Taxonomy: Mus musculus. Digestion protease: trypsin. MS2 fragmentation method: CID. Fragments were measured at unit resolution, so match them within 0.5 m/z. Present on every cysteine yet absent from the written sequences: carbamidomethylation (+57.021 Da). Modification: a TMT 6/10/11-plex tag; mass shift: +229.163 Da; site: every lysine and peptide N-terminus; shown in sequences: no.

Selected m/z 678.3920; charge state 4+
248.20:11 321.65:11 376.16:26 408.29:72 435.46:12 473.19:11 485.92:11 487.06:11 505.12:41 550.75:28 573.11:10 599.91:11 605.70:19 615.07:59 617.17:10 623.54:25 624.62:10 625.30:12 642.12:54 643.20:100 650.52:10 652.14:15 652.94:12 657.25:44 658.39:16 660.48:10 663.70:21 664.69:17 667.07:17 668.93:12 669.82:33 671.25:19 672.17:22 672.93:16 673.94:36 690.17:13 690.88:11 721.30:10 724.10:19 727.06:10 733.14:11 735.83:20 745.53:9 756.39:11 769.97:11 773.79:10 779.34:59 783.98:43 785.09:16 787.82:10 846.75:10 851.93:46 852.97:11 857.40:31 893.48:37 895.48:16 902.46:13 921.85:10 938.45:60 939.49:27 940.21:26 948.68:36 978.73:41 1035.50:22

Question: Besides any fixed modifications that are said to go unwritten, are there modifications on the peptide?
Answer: No reportable modification.

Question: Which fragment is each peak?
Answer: 376.16 y1 | 505.12 y2 | 642.12 y3 | 321.65 y3^2 | 948.68 y14^2 | 408.29 b3^2 | 550.75 b6^2 | 615.07 b7^2 | 783.98 b10^2 | 857.40 b11^2 | 978.73 b13^2 | 779.34 b16^3 | 673.94 p-H2O^4

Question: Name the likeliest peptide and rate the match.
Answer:
* KLDVGEQQPIFQNLHEK, 99%

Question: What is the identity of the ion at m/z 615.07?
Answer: m/z 615.07, ion b7^2, the first 7 residues (KLDVGEQ), charge 2+.

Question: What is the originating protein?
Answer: Cullin-9 (Cul9, Q80TT8), residues 510 to 526.

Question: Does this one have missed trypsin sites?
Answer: Yes: after K1 (1 in all).

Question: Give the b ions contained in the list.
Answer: b3, b6, b7, b10, b11, b13 and b16.